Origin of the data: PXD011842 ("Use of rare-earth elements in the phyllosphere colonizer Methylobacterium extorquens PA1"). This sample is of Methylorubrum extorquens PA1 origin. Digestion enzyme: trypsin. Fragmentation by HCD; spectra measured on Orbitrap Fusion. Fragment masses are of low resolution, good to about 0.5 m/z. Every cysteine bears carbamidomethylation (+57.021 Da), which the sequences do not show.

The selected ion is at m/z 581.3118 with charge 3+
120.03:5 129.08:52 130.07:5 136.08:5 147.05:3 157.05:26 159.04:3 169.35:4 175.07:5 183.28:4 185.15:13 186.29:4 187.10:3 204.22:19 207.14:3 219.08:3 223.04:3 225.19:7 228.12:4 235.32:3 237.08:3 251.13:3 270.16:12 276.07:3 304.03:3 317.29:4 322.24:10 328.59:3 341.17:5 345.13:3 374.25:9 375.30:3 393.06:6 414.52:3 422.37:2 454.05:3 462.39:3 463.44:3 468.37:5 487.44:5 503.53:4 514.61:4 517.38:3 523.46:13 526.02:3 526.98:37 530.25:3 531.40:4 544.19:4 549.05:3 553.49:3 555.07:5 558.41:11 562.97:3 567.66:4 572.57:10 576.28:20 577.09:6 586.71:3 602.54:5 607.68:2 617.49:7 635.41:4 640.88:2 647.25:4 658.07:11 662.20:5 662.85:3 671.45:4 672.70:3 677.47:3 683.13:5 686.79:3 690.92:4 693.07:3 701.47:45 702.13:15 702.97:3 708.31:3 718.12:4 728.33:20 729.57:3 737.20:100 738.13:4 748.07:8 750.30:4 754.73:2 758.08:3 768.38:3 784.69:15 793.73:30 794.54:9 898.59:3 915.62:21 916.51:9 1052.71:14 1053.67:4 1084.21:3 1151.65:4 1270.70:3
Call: GVIASYVHGQINEGLGK
Estimated probability: 99%
PTMs: none
Chemical formula: C77H124N22O24
Precursor mass error: -1.3 ppm
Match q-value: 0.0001
Protein: Elongation factor Ts (tsf, A9W4G4)
Protein positions: 150-166
Protein's organism: Methylorubrum extorquens
Assigned peaks: 737.20 -> y14++; 129.08 -> a2 or y1-H2O; 701.47 -> y13++; 526.98 -> y10++; 793.73 -> y15++; 157.05 -> b2; 915.62 -> y9; 728.33 -> y14-H2O++ or y14-NH3++; 576.28 -> y11++; 204.22 -> y2; 784.69 -> y15-H2O++; 1052.71 -> y10; 523.46 -> y15-H2O+++; 270.16 -> b3; 658.07 -> y12++; 374.25 -> y4; 916.51 -> y9 isotope; 617.49 -> y6; 136.08 -> imm. Y; 341.17 -> b4; 317.29 -> y3; 1053.67 -> y10 isotope; 1151.65 -> y11; 375.30 -> y4 isotope; 147.05 -> y1